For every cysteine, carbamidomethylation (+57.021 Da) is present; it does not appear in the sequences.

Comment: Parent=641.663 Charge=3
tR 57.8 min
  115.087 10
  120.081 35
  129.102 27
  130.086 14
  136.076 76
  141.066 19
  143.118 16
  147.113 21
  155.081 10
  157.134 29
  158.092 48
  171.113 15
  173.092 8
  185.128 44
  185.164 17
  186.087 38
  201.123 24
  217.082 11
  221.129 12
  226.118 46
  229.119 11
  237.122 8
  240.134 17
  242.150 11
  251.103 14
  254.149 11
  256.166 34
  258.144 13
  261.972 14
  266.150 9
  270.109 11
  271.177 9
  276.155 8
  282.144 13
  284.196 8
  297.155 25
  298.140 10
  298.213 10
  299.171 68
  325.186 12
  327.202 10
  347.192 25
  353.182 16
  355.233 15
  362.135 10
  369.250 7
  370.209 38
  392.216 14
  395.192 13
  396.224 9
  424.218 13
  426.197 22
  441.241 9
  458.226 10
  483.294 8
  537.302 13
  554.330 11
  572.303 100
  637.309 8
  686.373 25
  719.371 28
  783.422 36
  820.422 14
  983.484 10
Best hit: NALAIAVATDYTFPQAEK (prob. 0.90)
Chemical formula: C87H135N21O28
Calculated mass: 1921.9785 Da
Cleavages seen: 12 of 17
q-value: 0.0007
Protein match: Large ribosomal subunit protein uL10x (RPP0C, P57691)
Location: 249-266
Order taken from the database: N1-A2, V7-D10, P14-Q15
Matched peaks: 572.303 -> y5; 136.076 -> imm Y; 299.171 -> b3; 158.092 -> a2; 226.118 -> int PQ; 185.128 -> int AL; 186.087 -> b2; 370.209 -> b4; 120.081 -> imm F; 256.166 -> int ALA; 157.134 -> int AL-CO; 719.371 -> y6; 129.102 -> y1-H2O; 297.155 -> int PQA; 347.192 -> y3; 426.197 -> int PQAE; 147.113 -> y1; 143.118 -> int AV-CO; 353.182 -> b4-NH3; 171.113 -> int AV; 355.233 -> int AIAV; 820.422 -> y7; 130.086 -> y1-NH3; 282.144 -> b3-NH3; 258.144 -> y2-H2O; 537.302 -> b6-NH3; 217.082 -> int TD; 242.150 -> int AVA; 554.330 -> b6; 298.213 -> int LAI; 983.484 -> y8; 458.226 -> y4-NH3; 155.081 -> int AT-H2O; 271.177 -> a3; 483.294 -> b5; 276.155 -> y2; 284.196 -> int IAV; 173.092 -> int AT; 369.250 -> int ALAI

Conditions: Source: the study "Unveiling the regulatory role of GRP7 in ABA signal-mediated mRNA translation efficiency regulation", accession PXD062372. The sample was taken from Arabidopsis thaliana. Recorded for this sample: material: seedlings, 3 days old; strain: Col-0; genotype: pACTIN2::FLAG-eL18y transgenic; extract: anti-FLAG immunoprecipitate; method: in-gel digest, nanoLC-MS/MS Q Exactive. Cleaved with trypsin. Peptide fragmentation: HCD.